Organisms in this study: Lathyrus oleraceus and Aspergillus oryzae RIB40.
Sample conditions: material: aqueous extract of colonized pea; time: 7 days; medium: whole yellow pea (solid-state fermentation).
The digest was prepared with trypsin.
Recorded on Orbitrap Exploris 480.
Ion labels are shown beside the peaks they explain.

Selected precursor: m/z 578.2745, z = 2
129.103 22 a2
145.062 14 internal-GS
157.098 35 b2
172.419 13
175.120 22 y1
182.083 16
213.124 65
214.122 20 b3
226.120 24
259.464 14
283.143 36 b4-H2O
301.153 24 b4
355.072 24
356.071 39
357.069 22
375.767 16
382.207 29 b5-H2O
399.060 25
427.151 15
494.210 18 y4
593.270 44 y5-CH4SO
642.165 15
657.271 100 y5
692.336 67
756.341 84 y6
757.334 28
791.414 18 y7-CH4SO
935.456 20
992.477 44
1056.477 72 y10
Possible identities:
#1 VGGSVVYM[Oxidation]GDR (0.99)
Chemical formula: C48H78N14O17S; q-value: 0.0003; Protein's organism: Aspergillus oryzae; Observed mass: 1154.534 Da